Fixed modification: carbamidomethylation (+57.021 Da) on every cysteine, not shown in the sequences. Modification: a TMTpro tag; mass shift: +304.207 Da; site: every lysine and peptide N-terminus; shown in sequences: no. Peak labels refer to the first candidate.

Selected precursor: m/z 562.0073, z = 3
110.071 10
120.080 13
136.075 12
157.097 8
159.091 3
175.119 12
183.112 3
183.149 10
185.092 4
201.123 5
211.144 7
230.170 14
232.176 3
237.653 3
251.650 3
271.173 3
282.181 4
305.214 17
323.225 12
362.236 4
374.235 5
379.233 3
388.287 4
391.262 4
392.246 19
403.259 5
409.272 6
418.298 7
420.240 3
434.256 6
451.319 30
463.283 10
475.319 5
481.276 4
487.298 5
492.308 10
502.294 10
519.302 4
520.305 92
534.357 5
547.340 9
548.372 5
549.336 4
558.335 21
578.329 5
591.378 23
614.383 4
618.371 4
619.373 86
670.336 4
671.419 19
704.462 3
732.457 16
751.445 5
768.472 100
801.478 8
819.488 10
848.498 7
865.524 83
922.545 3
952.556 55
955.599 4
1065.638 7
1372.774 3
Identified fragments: y1 = 175.119; y4 = 487.298; y5 = 558.335; y6 = 671.419; y7 = 768.472; y8 = 865.524; y9 = 952.556; y10 = 1065.638; b1 = 392.246; b2 = 520.305; b3 = 619.373; b4 = 732.457; b5 = 819.488; y2-NH3 = 271.173; y7-NH3 = 751.445; y8-NH3 = 848.498; b2-H2O = 502.294; b5-H2O = 801.478; a2 = 492.308; a3 = 591.378; a4 = 704.462; int. SP-CO = 157.097; int. IS-H2O = 183.112; int. PL-CO = 183.149; int. SP = 185.092; int. IS = 201.123; int. PL = 211.144; int. PLA = 282.181; int. PPLA = 379.233; int. PLAQA = 481.276; int. PPLAQA = 578.329; tag ion = 305.214
Peptide: SQVISPPLAQAIR (99%)
Modifications: only the fixed ones
Backbone bonds with an ion: 10 of 12
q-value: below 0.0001
Source protein: Lamina-associated polypeptide 2, isoforms alpha/zeta (Tmpo, Q61033)
Residues: 364-376
Order not fixed by the main ion series: Q10-I12

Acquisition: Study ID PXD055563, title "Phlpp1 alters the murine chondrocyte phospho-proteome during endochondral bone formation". Taxon: Mus musculus. Sample conditions: material: chondrocytes; extract: total protein (unenriched); fraction: 09. The enzyme used for digestion was trypsin. Instrument = Orbitrap Fusion Lumos.